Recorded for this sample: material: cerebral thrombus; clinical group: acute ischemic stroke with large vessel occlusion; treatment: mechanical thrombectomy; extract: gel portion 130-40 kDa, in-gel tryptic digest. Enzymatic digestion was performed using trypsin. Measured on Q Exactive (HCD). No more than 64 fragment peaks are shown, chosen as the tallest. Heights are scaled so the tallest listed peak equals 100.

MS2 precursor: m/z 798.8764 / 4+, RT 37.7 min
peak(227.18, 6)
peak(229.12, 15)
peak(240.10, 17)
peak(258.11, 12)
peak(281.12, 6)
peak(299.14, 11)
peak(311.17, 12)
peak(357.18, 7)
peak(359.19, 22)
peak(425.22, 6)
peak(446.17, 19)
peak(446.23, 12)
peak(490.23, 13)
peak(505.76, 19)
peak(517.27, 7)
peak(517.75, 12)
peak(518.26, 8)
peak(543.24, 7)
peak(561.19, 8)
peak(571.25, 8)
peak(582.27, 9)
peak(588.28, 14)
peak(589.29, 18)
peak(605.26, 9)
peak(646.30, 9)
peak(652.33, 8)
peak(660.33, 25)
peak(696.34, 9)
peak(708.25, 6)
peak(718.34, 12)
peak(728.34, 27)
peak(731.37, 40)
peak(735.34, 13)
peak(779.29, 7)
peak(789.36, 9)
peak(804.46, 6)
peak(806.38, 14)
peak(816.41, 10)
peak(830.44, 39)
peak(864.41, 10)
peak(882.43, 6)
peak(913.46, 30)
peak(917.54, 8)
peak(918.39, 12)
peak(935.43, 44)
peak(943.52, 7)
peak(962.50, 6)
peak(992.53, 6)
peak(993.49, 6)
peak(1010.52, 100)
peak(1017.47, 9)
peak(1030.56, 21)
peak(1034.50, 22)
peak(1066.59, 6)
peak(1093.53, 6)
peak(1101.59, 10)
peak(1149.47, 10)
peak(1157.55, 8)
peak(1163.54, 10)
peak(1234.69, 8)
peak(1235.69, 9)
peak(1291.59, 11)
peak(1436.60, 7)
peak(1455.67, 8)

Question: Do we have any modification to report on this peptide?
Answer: Yes: oxidation on M19.

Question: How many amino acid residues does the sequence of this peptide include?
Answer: It has 29 residues.

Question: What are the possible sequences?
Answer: NPVNYFAEVEQIAFDPSNM[+15.9949]PPGIEASPDK (99%)

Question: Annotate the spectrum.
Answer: 359.19 is y3, 446.23 is y4, 517.27 is y5, 646.30 is y6, 816.41 is y8, 913.46 is y9, 1010.52 is y10, 505.76 is y10(2+), 1157.55 is y11, 1455.67 is y14, 728.34 is y14(2+), 311.17 is b3, 425.22 is b4, 588.28 is b5, 735.34 is b6, 806.38 is b7, 935.43 is b8, 1034.50 is b9, 1163.54 is b10, 1291.59 is b11, 993.49 is y10-17, 696.34 is y14-64(2+), 571.25 is b5-17, 789.36 is b7-17, 918.39 is b8-17, 1017.47 is b9-17, 229.12 is internal-EV, 240.10 is internal-EQ-18, 258.11 is internal-EQ, 281.12 is internal-PSN-18, 299.14 is internal-PSN, 357.18 is internal-VEQ, 446.17 is internal-PSNM[+15.9949]